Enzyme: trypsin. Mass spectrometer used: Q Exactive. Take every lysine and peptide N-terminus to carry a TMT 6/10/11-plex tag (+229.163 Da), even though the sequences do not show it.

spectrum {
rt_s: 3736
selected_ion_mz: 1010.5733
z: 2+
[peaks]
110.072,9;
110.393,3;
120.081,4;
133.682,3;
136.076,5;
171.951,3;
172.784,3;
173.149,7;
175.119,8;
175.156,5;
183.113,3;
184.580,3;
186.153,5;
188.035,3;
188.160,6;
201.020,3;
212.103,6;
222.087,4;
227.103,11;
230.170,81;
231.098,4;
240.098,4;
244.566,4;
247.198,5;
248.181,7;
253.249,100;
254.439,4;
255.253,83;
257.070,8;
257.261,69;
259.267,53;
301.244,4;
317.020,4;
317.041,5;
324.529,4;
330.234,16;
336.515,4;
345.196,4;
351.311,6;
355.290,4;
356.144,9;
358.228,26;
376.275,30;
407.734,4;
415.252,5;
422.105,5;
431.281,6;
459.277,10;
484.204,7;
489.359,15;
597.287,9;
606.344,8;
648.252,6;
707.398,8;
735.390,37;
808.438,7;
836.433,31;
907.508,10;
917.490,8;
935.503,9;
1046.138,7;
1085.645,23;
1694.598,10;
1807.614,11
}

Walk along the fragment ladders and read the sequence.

Precursor m/z = 1010.5733, charge = 2+, neutral mass = 2019.132 Da.

From a start of water plus a proton (19.018), the y ions read from the C-terminal end:
y1 376.275: +357.257 = K(+229.16)
y2 489.359: +113.084 = L/I
y(n) 1085.645: +596.286 = a gap, left open
Gap between the last y ion and the whole peptide (MH+): 934.49 = a gap, left open

In the b series, reading runs from the N-terminus and begins at a proton (1.007):
b1 358.228: +357.221 = Q with the terminal +229.16
b2 459.277: +101.049 = T
b3 606.344: +147.067 = F
b4 735.390: +129.046 = E
b5 836.433: +101.043 = T
b6 935.503: +99.070 = V

The steps fix QTFETV[gap 596.286]LK, where a mass stands for residues that they leave open. L = Leu or Ile.

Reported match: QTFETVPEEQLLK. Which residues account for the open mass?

596.286: PEEQL, 596.281 by calculation
The peptide's calculated mass is 2019.129 Da.

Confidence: 99%
Fragment ions: imm(F) 120.08, cleaved tag 230.17, a1 330.23, int PEE 356.14, b1 358.23, y1 376.28, a2 431.28, b2 459.28, int PEEQ 484.20, y2 489.36, int PEEQL 597.29, b3 606.34, b4 735.39, a5 808.44, b5 836.43, a6 907.51, b6-H2O 917.49, b6 935.50, y7 1085.65